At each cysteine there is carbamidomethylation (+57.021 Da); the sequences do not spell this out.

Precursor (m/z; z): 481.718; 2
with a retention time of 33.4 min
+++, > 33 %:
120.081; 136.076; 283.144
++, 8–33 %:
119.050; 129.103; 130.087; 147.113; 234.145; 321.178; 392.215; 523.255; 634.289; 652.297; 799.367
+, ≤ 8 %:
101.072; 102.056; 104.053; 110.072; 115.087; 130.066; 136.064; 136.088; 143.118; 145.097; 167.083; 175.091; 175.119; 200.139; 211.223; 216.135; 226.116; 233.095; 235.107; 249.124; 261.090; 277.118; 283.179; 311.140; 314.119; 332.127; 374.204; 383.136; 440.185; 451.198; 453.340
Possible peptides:
#1 YFEMASSK 0.99
Mods: none; Matched intensity: 88%; Bond coverage: 7 of 7; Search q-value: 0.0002; Protein's organism: Clostridioides difficile
Fragment ions:
102.056 → imm. E
104.053 → imm. M
120.081 → imm. F
129.103 → y1-H2O
130.087 → y1-NH3
136.076 → imm. Y
147.113 → y1
216.135 → y2-H2O
233.095 → internal EM-CO
234.145 → y2
249.124 → internal FE-CO
261.090 → internal EM
277.118 → internal FE
283.144 → a2
311.140 → b2
314.119 → internal EMA-H2O
321.178 → y3
332.127 → internal EMA
374.204 → y4-H2O
392.215 → y4
440.185 → b3
523.255 → y5
634.289 → y6-H2O
652.297 → y6
799.367 → y7

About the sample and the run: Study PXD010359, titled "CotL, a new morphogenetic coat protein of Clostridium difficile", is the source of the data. Biological source: Clostridioides difficile 630. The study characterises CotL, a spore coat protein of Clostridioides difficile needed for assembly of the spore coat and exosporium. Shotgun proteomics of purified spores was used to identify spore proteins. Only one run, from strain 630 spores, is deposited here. Sample conditions: strain: 630; material: spores; extract: total spore proteins, urea 8 M. Protease for the digest: trypsin. The measurements used Q Exactive HF as the mass spectrometer and HCD for fragmentation.